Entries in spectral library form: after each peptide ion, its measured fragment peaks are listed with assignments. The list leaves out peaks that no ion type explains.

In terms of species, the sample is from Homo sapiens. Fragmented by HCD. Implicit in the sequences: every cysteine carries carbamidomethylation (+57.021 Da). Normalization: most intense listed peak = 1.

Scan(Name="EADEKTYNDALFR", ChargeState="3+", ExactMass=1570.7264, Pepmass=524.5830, masses=np.array([435.271,322.187,506.308,621.336,136.076,175.119,735.375,656.290,999.493,183.076,173.092,245.076,564.296,1048.416,898.432,298.102,819.345,305.160,240.134,120.081,230.076,686.323,157.133,555.232,718.356,619.809,187.071,603.318,427.145,474.220,373.172,258.145,217.081,933.390,393.138,158.092,185.128,218.140,201.086]), heights=np.array([1.00,0.73,0.58,0.49,0.46,0.27,0.26,0.26,0.20,0.17,0.17,0.15,0.14,0.14,0.14,0.10,0.10,0.09,0.09,0.08,0.05,0.05,0.04,0.04,0.04,0.03,0.03,0.03,0.03,0.03,0.03,0.03,0.03,0.03,0.03,0.02,0.02,0.02,0.01]), annotation=["y3","y2","y4","y5","imm Y","y1","y6","b6-H2O","y8","b2-H2O","a2","DE internal","y9++","b9-H2O","y7","b3-H2O","b7-H2O","y2-NH3","EK-H2O internal","imm F","ND internal","y11++","AL-CO internal","b5-H2O","y6-NH3","y10-H2O++","AD internal","y5-H2O","b4-H2O","DEKT internal","DEK internal","EK internal","DE-CO internal","b8-H2O","YND internal","y1-NH3","AL internal","y3++","b2"])
Est. probability: 0.99

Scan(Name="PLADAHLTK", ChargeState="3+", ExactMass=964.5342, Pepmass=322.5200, masses=np.array([183.149,110.071,755.402,684.366,324.129,129.102,157.133,361.244,569.342,209.103,395.167,147.113,285.174,248.160,130.086,397.208,378.205,211.143,251.150,437.213,249.655,185.128,498.304,303.155,223.155,605.303,468.245,282.181,187.071,423.233,300.155,342.687,159.076,737.392,230.150,440.250,181.109,215.139,352.197,666.363,369.203,187.144,343.232,551.328,434.749,258.106]), heights=np.array([1.00,0.82,0.59,0.54,0.46,0.45,0.44,0.43,0.40,0.40,0.40,0.38,0.38,0.37,0.31,0.31,0.31,0.30,0.29,0.24,0.24,0.19,0.18,0.18,0.14,0.13,0.13,0.12,0.12,0.12,0.11,0.11,0.11,0.10,0.08,0.08,0.08,0.04,0.04,0.04,0.04,0.04,0.03,0.03,0.03,0.02]), annotation=["a2","imm H","y7","y6","DAH internal","y1-H2O","LA-CO internal","y3","y5","AH internal","ADAH internal","y1","y5++","y2","y1-NH3","b4","y7++","b2","HL internal","DAHL internal","y4++","LA internal","y4","b6++","HL-CO internal","b6","b5","b3","AD internal","AHLT internal","LAD internal","y6++","AD-CO internal","y7-H2O","y2-H2O","a5","AH-CO internal","LT internal","HLT internal","y6-H2O","y7-H2O++","LT-CO internal","y3-H2O","y5-H2O","y8++","ADA internal"])
Est. probability: 0.90

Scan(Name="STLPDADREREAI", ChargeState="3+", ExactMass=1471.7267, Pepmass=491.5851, masses=np.array([189.088,586.291,161.093,284.162,171.077,642.833,187.145,480.251,197.129,213.088,488.285,942.469,132.102,1057.496,215.140,387.218,693.356,185.093,399.152,537.763,577.780,203.140,183.150,773.430,617.330,684.297,756.402,102.055,284.124,1154.551,871.430,302.172,555.252,1074.523,211.145,326.173,529.251,634.318]), heights=np.array([1.00,0.82,0.80,0.71,0.59,0.25,0.24,0.16,0.12,0.09,0.09,0.08,0.08,0.07,0.06,0.06,0.05,0.05,0.05,0.04,0.04,0.04,0.03,0.03,0.03,0.03,0.03,0.02,0.02,0.02,0.02,0.02,0.02,0.02,0.02,0.02,0.02,0.01]), annotation=["b2","y10++","a2","b3-H2O","b2-H2O","y11++","TL-CO internal","y8++","TL-H2O internal","PD internal","y4","y8-NH3","y1","y9-NH3","TL internal","y6++","y12++","PD-CO internal","PDAD internal","y9++","y10-NH3++","y2","LP-CO internal","y6","y5","PDADRE internal","y6-NH3","imm E","PDA internal","y10-NH3","y7-NH3","b3","PDADR internal","y9","LP internal","LPD internal","y9-NH3++","y11-NH3++"])
Est. probability: 0.99

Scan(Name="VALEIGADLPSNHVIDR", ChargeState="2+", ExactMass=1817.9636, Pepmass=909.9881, masses=np.array([937.484,1293.654,413.239,1050.566,1165.594,284.196,1406.727,243.133,1236.636,171.112,314.171,175.119,769.409,427.253,703.869,385.245,357.176,403.230,290.146,824.931,502.300,526.321,639.351,647.327,215.139,840.424,498.329,356.216,1275.652,1276.627,753.393,525.786,185.128,143.117,768.891,469.245,920.456,864.483,211.144,395.226,583.342,654.387,768.395,244.092,282.144,300.155,213.158,110.072]), heights=np.array([1.00,0.81,0.51,0.37,0.30,0.21,0.21,0.19,0.19,0.18,0.15,0.15,0.13,0.12,0.11,0.11,0.10,0.09,0.09,0.09,0.09,0.08,0.08,0.07,0.07,0.07,0.07,0.04,0.04,0.04,0.03,0.03,0.03,0.03,0.03,0.03,0.03,0.03,0.03,0.03,0.03,0.02,0.02,0.02,0.02,0.02,0.01,0.01]), annotation=["y8","y12","b4","y9","y10","b3","y13","LE internal","y11","b2","ALE internal","y1","b8","ALEI internal","y13++","a4","IGAD internal","y3","y2","y15++","y4","b5","y5","y12++","LE-CO internal","y7","a5","LEI internal","y12-H2O","y12-NH3","y6","y9++","AL internal","a2","y14++ 13C","y8++","y8-NH3","b9-H2O","LP internal","b4-H2O","b6","b7","y14++","GAD internal","EIG-H2O internal","EIG internal","VI internal","imm H"])
Est. probability: 0.99

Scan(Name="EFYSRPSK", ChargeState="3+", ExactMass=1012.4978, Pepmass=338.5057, masses=np.array([136.075,369.199,287.668,120.081,574.329,129.102,428.222,331.195,147.112,487.298,407.202,556.320,130.086,234.143,360.687,244.139,278.662,360.194,249.121,557.302,737.386,259.107,185.090,313.185,254.162,295.491,442.731,434.220]), heights=np.array([1.00,0.69,0.67,0.42,0.35,0.22,0.13,0.12,0.09,0.09,0.08,0.07,0.07,0.07,0.06,0.06,0.06,0.05,0.05,0.05,0.05,0.04,0.02,0.02,0.02,0.02,0.01,0.01]), annotation=["imm Y","y6++","y5++","imm F","y5","y1-H2O","SRPS internal","y3","y1","y4","YSR internal","y5-H2O","y1-NH3","y2","y6-NH3++","SR internal","y5-H2O++","y6-H2O++","a2","y5-NH3","y6","b2-H2O","PS internal","y3-H2O","RP internal","y7+++","y7++","y7-NH3++"])
Est. probability: 0.99